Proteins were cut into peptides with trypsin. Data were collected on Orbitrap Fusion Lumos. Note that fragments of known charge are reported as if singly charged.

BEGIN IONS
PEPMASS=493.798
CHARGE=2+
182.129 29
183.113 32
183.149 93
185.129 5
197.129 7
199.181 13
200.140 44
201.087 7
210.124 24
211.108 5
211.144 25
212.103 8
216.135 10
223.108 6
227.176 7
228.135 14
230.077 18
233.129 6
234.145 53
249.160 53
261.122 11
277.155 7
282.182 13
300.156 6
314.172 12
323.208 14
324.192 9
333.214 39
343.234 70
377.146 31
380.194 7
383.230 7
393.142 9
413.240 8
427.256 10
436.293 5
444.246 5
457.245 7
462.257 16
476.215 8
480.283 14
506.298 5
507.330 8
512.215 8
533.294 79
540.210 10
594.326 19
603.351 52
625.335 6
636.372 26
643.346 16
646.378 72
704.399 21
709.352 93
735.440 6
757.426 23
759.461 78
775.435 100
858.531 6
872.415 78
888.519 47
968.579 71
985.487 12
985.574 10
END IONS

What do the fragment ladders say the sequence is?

Since the precursor at m/z 493.798 has charge 2+, its neutral mass is 985.581 Da.

Stepping through the y ions from the C-terminus, beginning from water plus a proton (19.018):
y2 234.145: +215.127 = possibly K + S
y3 333.214: +99.069 = V
y4 462.257: +129.043 = E
y5 533.294: +71.037 = A
y6 646.378: +113.084 = L/I
y7 759.461: +113.083 = L/I
y8 858.531: +99.070 = V
Intact peptide (MH+) less the final y ion: 128.06 = Q

Result: QVLLAEV[215.127], incomplete where a mass is shown. L is written for L/I.

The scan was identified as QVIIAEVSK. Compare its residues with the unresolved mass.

215.127 Da is SK, whose residues add up to 215.127.
Calculated mass 985.581 Da; observed 985.581 Da.

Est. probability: 0.99
Matched peaks: [(234.15, "y2"), (333.21, "y3"), (462.26, "y4"), (533.29, "y5"), (646.38, "y6"), (759.46, "y7"), (858.53, "y8"), (228.14, "b2"), (216.14, "y2-H2O"), (444.25, "y4-H2O"), (210.12, "b2-H2O"), (211.11, "b2-NH3"), (323.21, "b3-H2O"), (324.19, "b3-NH3"), (436.29, "b4-H2O"), (507.33, "b5-H2O"), (636.37, "b6-H2O"), (735.44, "b7-H2O"), (200.14, "a2"), (300.16, "internal-AEV"), (314.17, "internal-IAE"), (413.24, "internal-IAEV"), (427.26, "internal-IIAE")]